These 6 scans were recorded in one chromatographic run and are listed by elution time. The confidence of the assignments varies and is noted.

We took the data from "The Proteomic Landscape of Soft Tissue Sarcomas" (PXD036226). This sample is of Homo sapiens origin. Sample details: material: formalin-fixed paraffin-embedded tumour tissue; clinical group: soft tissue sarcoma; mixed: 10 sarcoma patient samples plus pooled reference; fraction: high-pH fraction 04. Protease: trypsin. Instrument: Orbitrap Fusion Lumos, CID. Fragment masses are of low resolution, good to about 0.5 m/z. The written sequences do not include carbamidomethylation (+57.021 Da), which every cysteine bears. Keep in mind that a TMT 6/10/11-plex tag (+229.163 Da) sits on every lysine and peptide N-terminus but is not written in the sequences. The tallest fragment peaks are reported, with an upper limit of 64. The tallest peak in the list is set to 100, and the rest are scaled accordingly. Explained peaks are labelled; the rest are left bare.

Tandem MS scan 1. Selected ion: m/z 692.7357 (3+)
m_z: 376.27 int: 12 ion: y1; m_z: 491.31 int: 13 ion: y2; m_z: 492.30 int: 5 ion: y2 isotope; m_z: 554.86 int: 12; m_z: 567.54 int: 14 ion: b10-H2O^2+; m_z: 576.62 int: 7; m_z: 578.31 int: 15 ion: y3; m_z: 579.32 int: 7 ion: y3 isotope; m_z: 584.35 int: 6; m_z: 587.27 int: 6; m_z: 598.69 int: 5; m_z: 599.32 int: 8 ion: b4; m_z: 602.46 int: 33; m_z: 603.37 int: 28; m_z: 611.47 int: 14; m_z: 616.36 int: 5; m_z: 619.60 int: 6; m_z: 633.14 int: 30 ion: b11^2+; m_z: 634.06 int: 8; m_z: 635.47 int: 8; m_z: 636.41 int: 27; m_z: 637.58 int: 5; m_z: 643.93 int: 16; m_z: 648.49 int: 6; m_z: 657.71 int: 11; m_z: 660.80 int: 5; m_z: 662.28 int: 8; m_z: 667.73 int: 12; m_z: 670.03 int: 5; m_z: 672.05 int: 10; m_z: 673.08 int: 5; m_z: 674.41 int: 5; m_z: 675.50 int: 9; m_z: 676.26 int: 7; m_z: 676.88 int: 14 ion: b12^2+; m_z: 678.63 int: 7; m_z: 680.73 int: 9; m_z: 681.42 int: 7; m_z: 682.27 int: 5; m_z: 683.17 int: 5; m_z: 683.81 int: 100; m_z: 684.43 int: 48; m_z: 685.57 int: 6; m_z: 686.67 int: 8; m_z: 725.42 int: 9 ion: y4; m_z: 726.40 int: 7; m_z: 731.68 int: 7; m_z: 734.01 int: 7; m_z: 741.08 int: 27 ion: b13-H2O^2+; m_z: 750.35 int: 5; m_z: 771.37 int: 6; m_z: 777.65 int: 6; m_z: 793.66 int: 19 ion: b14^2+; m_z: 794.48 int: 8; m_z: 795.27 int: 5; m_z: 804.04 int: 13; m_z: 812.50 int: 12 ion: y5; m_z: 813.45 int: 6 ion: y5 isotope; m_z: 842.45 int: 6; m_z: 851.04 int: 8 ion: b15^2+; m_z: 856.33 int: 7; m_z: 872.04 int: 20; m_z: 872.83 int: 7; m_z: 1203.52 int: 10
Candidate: ALNAPPGTSLISFSDK (0.90)
Modified residues: only the fixed ones
Intensity explained: 26%
Bond coverage: 6 of 15

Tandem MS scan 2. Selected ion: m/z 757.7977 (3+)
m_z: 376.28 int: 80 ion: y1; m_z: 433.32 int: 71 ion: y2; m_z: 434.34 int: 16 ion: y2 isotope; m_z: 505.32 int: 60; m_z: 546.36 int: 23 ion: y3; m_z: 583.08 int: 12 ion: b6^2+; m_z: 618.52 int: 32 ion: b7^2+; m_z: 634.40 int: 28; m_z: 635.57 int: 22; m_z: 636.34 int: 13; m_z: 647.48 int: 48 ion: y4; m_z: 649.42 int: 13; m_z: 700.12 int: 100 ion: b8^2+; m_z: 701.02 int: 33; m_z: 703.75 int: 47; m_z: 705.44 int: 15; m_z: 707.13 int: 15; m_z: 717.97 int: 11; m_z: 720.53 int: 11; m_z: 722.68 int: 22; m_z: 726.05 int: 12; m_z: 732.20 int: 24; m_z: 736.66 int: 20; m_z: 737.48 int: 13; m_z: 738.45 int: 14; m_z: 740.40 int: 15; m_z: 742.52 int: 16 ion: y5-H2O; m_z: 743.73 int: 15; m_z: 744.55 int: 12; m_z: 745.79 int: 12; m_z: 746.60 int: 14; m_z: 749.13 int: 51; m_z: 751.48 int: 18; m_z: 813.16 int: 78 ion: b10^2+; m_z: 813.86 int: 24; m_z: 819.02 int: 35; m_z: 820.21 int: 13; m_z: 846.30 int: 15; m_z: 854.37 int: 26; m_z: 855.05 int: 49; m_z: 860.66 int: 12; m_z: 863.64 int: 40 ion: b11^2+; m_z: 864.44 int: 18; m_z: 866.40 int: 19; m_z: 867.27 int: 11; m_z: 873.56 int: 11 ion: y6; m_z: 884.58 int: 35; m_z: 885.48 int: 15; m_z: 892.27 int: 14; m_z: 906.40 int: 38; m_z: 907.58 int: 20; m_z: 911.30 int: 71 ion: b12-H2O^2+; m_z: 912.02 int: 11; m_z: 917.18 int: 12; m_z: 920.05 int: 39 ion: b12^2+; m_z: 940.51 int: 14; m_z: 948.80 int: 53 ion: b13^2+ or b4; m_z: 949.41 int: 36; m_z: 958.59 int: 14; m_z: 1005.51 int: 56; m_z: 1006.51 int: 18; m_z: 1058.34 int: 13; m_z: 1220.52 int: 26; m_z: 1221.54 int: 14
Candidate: KDFVSEAYLITLGK (0.50); else KDFVSEAYLLTLGK (0.50)

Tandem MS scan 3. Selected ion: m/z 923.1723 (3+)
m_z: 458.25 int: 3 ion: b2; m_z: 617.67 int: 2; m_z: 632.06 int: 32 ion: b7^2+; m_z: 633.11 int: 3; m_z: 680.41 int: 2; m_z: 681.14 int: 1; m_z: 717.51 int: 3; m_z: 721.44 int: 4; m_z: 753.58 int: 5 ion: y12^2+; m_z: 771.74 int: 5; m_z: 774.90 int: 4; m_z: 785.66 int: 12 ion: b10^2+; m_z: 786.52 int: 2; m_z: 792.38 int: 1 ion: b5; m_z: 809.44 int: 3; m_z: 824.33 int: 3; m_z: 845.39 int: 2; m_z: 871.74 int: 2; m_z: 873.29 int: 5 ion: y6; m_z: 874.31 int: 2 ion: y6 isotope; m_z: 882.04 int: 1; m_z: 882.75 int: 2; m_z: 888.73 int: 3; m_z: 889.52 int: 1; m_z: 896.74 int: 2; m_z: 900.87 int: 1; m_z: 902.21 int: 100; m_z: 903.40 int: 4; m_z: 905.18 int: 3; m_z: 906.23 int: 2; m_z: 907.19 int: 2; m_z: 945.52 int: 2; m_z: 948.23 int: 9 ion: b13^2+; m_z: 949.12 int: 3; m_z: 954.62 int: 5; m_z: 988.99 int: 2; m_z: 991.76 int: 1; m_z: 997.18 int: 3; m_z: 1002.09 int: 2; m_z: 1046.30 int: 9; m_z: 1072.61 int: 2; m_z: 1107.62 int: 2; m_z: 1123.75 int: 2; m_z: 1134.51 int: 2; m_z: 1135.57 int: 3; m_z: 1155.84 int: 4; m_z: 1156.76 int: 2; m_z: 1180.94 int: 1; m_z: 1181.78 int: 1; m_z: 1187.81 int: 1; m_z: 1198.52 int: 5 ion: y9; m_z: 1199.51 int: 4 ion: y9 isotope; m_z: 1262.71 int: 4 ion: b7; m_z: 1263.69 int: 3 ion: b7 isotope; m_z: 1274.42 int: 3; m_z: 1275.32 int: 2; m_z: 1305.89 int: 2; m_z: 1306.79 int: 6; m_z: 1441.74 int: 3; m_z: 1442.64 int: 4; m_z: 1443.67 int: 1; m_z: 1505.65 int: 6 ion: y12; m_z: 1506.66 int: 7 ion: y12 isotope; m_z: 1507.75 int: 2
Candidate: LDGNYLKPPIPLDLMM[+15.9949]CFR (0.50); else LDGNYLKPPIPLDLM[+15.9949]MCFR (0.40)

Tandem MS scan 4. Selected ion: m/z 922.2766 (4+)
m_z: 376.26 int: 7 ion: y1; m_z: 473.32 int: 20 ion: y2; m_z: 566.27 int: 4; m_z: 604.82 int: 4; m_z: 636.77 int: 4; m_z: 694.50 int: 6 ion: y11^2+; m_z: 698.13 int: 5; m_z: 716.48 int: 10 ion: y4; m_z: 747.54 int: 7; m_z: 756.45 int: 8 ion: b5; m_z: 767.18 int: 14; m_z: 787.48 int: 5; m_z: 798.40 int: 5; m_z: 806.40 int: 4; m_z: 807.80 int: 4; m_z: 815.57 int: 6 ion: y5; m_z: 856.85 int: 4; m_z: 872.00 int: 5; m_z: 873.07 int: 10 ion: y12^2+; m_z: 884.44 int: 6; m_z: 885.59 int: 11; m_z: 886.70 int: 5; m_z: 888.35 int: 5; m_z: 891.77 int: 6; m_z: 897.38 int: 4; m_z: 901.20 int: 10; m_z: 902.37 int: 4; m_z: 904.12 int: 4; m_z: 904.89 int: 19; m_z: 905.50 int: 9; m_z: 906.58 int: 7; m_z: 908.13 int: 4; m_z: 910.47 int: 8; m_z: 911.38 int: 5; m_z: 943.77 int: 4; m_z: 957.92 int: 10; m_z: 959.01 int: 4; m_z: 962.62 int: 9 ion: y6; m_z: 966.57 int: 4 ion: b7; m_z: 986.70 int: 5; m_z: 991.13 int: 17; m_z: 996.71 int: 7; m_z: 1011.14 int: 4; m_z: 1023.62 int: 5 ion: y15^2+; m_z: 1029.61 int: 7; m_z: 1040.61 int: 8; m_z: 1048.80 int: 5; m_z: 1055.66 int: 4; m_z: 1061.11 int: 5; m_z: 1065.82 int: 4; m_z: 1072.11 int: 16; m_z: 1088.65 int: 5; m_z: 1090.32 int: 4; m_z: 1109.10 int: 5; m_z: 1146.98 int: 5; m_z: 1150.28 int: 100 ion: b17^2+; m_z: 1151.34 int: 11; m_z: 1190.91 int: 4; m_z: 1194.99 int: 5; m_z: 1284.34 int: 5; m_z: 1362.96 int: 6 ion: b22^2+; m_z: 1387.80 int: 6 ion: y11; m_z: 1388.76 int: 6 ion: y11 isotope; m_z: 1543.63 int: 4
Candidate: MPGQLPILEGEVFDSVKPGLSAFVDQPK (0.99)
Modified residues: only the fixed ones
Intensity explained: 39%
Bond coverage: 10 of 27

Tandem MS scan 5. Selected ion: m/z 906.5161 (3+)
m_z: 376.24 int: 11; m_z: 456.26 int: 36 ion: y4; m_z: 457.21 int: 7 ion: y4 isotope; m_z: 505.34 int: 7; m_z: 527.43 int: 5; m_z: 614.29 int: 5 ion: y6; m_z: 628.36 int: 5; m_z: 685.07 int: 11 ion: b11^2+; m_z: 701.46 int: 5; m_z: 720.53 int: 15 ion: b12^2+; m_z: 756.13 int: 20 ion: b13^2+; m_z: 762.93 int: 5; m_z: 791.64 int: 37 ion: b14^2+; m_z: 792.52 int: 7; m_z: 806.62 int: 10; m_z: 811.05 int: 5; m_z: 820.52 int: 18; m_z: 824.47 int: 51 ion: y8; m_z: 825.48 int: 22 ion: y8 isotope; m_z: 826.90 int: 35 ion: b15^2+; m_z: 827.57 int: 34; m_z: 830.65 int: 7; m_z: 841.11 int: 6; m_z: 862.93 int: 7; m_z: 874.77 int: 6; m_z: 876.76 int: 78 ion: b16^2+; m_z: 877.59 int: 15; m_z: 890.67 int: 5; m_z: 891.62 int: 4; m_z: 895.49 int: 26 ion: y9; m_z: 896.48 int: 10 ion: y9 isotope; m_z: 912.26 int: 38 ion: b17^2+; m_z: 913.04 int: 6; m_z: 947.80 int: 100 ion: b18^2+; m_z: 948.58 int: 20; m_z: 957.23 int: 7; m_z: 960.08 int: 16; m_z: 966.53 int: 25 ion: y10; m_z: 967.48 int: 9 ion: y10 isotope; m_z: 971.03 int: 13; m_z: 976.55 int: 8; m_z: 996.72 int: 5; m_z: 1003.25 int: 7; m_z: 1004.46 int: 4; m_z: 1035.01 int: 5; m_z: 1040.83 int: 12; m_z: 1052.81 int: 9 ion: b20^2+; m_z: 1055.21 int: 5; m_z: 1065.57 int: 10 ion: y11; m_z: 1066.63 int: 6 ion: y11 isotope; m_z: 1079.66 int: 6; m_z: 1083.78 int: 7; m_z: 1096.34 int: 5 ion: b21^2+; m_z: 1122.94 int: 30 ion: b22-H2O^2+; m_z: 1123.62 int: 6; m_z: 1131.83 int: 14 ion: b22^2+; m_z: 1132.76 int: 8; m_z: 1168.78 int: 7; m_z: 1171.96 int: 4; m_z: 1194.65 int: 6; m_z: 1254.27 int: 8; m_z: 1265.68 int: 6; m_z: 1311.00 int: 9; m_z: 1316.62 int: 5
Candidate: AEDLEQLGGLLAAAAVAAPLSAPPSR (0.90)
Modified residues: only the fixed ones
Intensity explained: 64%
Bond coverage: 11 of 25

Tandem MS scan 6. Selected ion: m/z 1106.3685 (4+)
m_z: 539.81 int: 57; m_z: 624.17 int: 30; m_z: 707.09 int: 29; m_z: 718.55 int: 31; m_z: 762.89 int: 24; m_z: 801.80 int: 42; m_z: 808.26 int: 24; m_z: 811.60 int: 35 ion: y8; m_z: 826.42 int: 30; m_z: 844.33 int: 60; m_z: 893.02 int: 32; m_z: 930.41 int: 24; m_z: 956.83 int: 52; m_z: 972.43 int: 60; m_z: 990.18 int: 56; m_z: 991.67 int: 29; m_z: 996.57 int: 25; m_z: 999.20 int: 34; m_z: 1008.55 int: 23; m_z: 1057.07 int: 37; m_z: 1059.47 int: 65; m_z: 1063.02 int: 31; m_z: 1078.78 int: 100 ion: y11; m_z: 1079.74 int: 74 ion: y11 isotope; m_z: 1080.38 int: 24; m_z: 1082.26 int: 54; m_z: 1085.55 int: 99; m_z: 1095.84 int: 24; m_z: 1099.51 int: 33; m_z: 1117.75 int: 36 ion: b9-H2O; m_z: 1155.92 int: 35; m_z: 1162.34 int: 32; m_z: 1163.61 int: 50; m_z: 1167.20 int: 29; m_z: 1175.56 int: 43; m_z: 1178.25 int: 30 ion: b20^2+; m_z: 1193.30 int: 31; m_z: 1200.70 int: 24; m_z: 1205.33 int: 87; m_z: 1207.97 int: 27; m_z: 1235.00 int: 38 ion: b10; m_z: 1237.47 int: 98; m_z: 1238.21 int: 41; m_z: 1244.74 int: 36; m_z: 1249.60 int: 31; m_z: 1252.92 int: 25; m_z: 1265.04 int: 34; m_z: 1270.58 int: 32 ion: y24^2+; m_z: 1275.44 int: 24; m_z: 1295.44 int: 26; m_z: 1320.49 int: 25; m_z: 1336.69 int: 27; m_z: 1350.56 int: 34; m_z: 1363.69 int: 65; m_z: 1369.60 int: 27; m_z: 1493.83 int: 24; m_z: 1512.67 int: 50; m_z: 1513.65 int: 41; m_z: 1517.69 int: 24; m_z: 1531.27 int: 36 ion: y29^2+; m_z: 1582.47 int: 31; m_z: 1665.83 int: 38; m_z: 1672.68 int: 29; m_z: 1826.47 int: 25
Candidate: DILATTPPPVQPPILTITCPTFGDWAQLAPAVPGLQGALR (0.60); else anything else (0.40)